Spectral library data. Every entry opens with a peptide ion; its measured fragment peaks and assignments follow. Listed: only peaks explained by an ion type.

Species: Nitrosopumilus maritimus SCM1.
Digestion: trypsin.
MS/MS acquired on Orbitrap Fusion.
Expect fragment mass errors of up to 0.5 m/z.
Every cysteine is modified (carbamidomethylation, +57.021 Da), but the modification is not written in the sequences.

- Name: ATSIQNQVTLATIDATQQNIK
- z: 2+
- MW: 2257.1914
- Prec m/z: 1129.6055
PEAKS
#1 173.18	0.11 [b2]
#2 242.08	0.13 [b3-H2O]
#3 355.26	0.19 [b4-H2O]
#4 502.29	0.13 [y4]
#5 613.30	0.11 [y5-NH3]
#6 615.34	0.13 [b6]
#7 630.39	0.11 [y5]
#8 714.51	0.15 [y6-NH3]
#9 726.44	0.15 [b7-NH3]
#10 731.40	0.21 [y6]
#11 743.47	0.19 [b7]
#12 802.51	0.40 [y7]
#13 803.64	0.11 [y7 isotope]
#14 842.51	0.14 [b8]
#15 917.54	0.48 [y8]
#16 918.56	0.11 [y8 isotope]
#17 943.62	0.14 [b9 or y17^2]
#18 1030.64	0.38 [y9]
#19 1131.64	0.74 [y10]
#20 1132.64	0.26 [y10 isotope]
#21 1202.69	1.00 [y11]
#22 1315.79	0.30 [y12]
#23 1416.84	0.97 [y13]
#24 1417.82	0.45 [y13 isotope]
#25 1515.85	0.35 [y14]
#26 1516.98	0.18 [y14 isotope]
#27 1757.99	0.22 [y16]
#28 1758.99	0.11 [y16 isotope]
Probability: 0.99

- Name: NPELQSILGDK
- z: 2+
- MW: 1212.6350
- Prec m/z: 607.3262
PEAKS
#1 129.06	0.25 [y1-H2O]
#2 147.11	0.31 [y1]
#3 184.13	0.15 [a2]
#4 195.09	0.32 [b2-NH3]
#5 212.12	0.42 [b2]
#6 319.18	0.59 [y3]
#7 324.15	0.29 [b3-NH3]
#8 341.15	0.27 [b3]
#9 432.29	0.51 [y4]
#10 454.23	0.26 [b4]
#11 545.32	0.20 [y5]
#12 550.35	0.85 [y10^2]
#13 564.27	0.75 [b5-H2O]
#14 565.38	0.26 [b5-H2O isotope]
#15 598.29	0.17 [p-H2O^2]
#16 632.38	0.93 [y6]
#17 633.37	0.38 [y6 isotope]
#18 743.45	0.41 [y7-NH3]
#19 744.43	0.15 [y7-NH3 isotope]
#20 760.44	0.81 [y7]
#21 761.54	0.38 [y7 isotope]
#22 873.56	1.00 [y8]
#23 874.53	0.58 [y8 isotope]
#24 984.58	0.21 [y9-H2O]
#25 1002.65	0.45 [y9]
#26 1003.65	0.33 [y9 isotope]
Probability: 0.99